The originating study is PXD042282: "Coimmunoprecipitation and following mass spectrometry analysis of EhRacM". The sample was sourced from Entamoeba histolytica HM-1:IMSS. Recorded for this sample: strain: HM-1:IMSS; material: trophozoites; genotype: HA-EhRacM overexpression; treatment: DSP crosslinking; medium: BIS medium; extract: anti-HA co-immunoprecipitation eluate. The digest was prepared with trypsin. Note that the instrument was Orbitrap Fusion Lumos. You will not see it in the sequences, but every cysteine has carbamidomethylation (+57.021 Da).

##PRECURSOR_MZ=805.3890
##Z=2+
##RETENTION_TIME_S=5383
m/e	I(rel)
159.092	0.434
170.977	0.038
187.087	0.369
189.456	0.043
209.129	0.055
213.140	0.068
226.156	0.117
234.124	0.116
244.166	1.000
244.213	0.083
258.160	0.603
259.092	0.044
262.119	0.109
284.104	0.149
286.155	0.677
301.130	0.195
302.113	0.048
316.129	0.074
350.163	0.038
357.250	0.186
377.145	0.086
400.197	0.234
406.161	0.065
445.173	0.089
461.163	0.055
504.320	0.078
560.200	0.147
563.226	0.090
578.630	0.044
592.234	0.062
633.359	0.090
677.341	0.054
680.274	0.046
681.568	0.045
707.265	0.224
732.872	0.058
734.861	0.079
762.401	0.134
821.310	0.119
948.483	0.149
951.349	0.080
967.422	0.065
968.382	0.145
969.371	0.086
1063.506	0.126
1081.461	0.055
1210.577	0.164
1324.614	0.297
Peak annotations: y2 244.166, b2 286.155, a2 258.160, imm W 159.092, y10 1324.614, b3 400.197, int WN 301.130, y3 357.250, y9 1210.577, y7 948.483, int DWEE 560.200, y6 762.401, y8 1063.506, y2-H2O 226.156, int NF-CO 234.124, int NF 262.119, y5 633.359, int WNFD 563.226, int WEE 445.173, int NFD 377.145, y4 504.320, int WE 316.129, int EEF 406.161, int DW 302.113, int EE 259.092
Candidate sequences:
#1 VWNFDWEEFIPK [very high, 99%]
Calculated mass: 1608.7613 Da; Precursor mass error: +1.3 ppm; Matched intensity: 72%; Protein's organism: Entamoeba histolytica